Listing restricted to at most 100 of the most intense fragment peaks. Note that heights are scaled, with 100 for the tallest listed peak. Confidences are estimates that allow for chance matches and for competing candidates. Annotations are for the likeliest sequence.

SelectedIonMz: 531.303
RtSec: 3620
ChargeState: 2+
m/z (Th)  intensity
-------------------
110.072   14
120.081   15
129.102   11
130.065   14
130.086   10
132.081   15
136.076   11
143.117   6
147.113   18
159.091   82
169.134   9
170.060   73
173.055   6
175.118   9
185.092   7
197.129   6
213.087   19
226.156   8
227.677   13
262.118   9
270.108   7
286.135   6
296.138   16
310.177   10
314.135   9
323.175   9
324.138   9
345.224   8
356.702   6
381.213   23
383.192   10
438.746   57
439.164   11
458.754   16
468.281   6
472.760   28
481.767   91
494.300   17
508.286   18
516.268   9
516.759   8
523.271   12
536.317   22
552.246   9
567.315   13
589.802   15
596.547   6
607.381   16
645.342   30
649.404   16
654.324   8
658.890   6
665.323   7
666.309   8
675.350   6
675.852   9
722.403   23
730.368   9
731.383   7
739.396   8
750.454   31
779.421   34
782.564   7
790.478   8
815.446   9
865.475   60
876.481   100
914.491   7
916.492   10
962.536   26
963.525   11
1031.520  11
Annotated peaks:
120.081: immonium F
169.134: a2
175.118: y1
197.129: b2
314.135: int PDT
472.760: y8-H2O(2+)
481.767: y8(2+)
536.317: y4
649.404: y5
750.454: y6
865.475: y7
962.536: y8
Sequence: VPDTLTFLR
Confidence: near certain
Not ruled out: n/a
Elemental formula: C49H80N12O14; Share of listed intensity explained: 25%; Backbone bonds with an ion: 6 of 8; Source protein: Myotubularin-related protein 11 (MTMR11, A4FU01); Location: 468-476; Stretches of unproven order: T6-L8
Likely also present: WPGDILAYK, charge 2, m/z 531.78; its peaks: y1 147.113, y2 310.177, y3 381.213, y4 494.300, y5 607.381, y6 722.403, y8 876.481

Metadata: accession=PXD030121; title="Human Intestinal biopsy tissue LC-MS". Organism(s): Homo sapiens. Proteomic analysis of colon biopsy tissue from ulcerative colitis patients, comparing responders and non-responders to infliximab, and severe versus mild disease without infliximab history. The aim is to identify candidate drug targets and predictors of non-response to infliximab. For digestion, trypsin was used. Recorded with HCD fragmentation (instrument: Orbitrap Exploris 480).